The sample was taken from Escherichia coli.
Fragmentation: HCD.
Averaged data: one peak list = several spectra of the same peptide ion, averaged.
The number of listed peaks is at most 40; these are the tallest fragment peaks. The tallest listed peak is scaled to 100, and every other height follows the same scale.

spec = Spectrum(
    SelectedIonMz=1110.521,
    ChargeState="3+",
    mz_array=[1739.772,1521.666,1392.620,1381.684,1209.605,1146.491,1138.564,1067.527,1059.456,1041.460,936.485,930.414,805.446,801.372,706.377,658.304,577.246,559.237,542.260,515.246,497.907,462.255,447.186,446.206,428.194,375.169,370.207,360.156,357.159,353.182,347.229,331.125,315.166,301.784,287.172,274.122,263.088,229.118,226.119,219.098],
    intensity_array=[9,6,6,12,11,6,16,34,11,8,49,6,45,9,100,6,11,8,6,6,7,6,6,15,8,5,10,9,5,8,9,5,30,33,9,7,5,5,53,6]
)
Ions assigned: 347.23: y_3 +SIK | 462.26: y_4 +D | 706.38: y_6 +PF | 805.45: y_7 +V | 936.49: y_8 +M | 1067.53: y_9 +M | 1138.56: y_10 +A | 1209.61: y_11 +A | 1381.68: y_13 +AT | 229.12: internal-VE | 263.09: internal-MM | 274.12: internal-AAM | 287.17: internal-GTK | 315.17: internal-ATAA | 360.16: internal-PFD | 375.17: internal-TAAM | 447.19: internal-PFDS
Shortlist:
- YT[Phospho]VT[Phospho]LPDGTKVEELNKATAAMMVPFDSIK, probability 25%
- YTVT[Phospho]LPDGT[Phospho]KVEELNKATAAMMVPFDSIK, probability 25%
- YT[Phospho]VTLPDGT[Phospho]KVEELNKATAAMMVPFDSIK, probability 15%
- YTVT[Phospho]LPDGTKVEELNKAT[Phospho]AAMMVPFDSIK, probability 10%
Positional isomers that this scan does not fully resolve.